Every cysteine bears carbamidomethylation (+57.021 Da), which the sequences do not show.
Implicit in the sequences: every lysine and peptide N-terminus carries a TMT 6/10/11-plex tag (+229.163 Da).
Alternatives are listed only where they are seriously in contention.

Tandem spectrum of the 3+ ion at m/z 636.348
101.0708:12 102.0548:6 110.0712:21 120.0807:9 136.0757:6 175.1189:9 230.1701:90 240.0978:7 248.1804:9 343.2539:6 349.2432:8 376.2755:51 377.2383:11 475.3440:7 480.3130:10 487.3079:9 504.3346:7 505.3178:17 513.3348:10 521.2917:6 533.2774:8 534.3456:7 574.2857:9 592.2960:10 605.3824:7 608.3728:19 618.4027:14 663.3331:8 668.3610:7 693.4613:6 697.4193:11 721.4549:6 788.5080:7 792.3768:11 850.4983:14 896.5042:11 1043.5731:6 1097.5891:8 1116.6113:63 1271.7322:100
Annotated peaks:
376.2755 y(1)
505.3178 y(2)
618.4027 y(3)
788.5080 y(5)
592.2960 b(4)
663.3331 b(5)
792.3768 b(6)
487.3079 y(2)-H2O
574.2857 b(4)-H2O
101.0708 immonium Q
102.0548 immonium E
230.1701 intact tag
Match: AGM(ox)SAEQAQGLLEK
Probability correct: 0.99
Runners-up: none close
Calculated monoisotopic mass: 1906.0236 Da
Cleavages seen: 7 of 13
From protein: Glutathione S-transferase kappa 1 (GSTK1, Q9Y2Q3)
Species: Homo sapiens
Order not fixed by the main ion series: A1-S4, Q7-Q9, G10-L11

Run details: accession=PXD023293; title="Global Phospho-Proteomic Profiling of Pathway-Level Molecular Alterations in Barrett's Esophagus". The sample was sourced from Homo sapiens. Sample details: material: esophageal biopsy; multiplexed: Barrett's esophagus, paired adjacent normal and non-Barrett's control biopsies. The protease used was trypsin. Mass spectrometer: Q Exactive HF-X. Fragments with a clear isotope pattern were recalculated as singly charged ions.